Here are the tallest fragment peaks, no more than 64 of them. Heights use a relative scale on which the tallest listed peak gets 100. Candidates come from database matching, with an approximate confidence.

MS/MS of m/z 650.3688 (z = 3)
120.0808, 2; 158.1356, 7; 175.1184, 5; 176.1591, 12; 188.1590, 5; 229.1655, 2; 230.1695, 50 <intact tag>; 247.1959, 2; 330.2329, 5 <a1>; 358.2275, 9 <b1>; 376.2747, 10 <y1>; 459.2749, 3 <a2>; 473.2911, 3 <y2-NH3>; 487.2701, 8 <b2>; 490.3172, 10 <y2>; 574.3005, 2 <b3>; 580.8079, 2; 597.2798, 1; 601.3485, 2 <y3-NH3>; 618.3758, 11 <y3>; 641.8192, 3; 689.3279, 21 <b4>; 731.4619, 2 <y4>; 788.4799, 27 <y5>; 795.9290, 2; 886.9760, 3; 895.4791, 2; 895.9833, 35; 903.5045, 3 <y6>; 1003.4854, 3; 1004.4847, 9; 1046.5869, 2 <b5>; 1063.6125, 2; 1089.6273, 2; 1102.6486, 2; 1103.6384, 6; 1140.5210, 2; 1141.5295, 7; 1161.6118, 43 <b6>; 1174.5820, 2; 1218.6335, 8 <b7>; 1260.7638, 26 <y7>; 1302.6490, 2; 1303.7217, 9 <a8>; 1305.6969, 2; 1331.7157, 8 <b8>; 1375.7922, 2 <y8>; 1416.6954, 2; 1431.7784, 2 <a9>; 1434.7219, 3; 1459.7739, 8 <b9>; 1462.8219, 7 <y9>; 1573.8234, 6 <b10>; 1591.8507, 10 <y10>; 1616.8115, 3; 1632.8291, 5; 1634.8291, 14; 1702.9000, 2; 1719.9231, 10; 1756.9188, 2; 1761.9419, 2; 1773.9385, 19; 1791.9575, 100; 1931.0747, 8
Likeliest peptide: (+229.16)-QESDK(+229.16)DGIQNK(+229.16) (prob. 0.99)
Molecular formula: C74[13C]12H144N19[15N]3O28; Monoisotopic mass: 1948.0834 Da; Matched intensity: 51%; Bonds covered: 10 of 10; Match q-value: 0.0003; Species: Nematostella vectensis; Precursor neutral mass: 1948.085 Da; Residues whose order the peaks leave open: none

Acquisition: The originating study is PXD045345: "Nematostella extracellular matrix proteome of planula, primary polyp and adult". Derived from Nematostella vectensis. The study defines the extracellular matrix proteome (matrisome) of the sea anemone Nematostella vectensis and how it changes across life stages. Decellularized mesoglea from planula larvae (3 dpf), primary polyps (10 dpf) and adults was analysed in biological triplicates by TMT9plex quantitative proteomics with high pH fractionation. Experimental condition: material: decellularized mesoglea (extracellular matrix). Enzymatic digestion was performed using trypsin. The mass spectrometer used for acquisition was Q Exactive.